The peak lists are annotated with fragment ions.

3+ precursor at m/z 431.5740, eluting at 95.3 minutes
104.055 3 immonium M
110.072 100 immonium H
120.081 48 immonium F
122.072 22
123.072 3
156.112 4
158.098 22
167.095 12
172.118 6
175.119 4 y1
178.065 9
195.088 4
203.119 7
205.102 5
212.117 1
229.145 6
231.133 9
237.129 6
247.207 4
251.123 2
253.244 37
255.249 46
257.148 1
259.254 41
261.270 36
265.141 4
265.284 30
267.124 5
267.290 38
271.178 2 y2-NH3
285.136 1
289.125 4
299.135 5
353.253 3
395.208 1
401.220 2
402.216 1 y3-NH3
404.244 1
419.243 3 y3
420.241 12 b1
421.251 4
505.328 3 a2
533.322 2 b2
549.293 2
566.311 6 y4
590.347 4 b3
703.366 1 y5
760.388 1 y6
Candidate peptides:
- [TMTpro]-DLGHFMLR (75%)
Neutral mass: 1291.700 Da

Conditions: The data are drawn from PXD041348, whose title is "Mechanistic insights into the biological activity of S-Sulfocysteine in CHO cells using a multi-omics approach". The origin of the sample is Cricetulus griseus. Recorded for this sample: run type: fraction series; strain: CHO-K1 GS; material: cells; extract: tryptic peptides, high pH reversed-phase fraction; fraction: fraction 4. Protease for the digest: trypsin. Source instrument: timsTOF Pro.